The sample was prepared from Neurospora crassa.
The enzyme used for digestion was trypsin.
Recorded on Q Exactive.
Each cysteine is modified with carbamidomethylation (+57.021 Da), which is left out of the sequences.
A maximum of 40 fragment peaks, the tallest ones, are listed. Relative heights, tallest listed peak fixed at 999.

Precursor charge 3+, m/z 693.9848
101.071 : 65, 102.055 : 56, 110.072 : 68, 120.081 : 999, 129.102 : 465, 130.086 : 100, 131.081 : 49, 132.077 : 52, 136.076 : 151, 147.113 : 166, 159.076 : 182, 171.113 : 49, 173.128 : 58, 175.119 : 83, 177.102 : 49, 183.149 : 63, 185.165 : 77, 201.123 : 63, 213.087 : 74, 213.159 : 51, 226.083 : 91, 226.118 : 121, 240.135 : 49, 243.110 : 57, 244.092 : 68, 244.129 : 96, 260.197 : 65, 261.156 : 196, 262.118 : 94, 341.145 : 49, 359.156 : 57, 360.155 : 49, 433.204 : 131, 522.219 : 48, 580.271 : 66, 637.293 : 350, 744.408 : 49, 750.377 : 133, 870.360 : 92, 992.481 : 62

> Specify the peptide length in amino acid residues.
It contains 18 residues.

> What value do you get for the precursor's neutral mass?
2078.933 Da, i.e. (m/z − 1.00728) × 3.

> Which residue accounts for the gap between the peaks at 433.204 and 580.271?
Gap of 147.067 observed, consistent with residue mass 147.068 for phenylalanine (F).

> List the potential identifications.
DKDYSFNFANQLGFGDNK
How sure: near certain

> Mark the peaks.
y1 +K = 147.11, y2 +N = 261.16, y2 2+ = 131.08, y4 +GD = 433.20, y5 +F = 580.27, y6 +G = 637.29, y7 +L = 750.38, y9 +NQ = 992.48, b2 +DK = 244.13, b3 +D = 359.16, b4 +Y = 522.22, b7 +SFN = 870.36, y1-H2O = 129.10, y1-NH3 = 130.09, b2-H2O = 226.12, b3-H2O = 341.15, internal-LG = 171.11, internal-NQ = 243.11, internal-FN = 262.12, immonium Q = 101.07, immonium F = 120.08, immonium Y = 136.08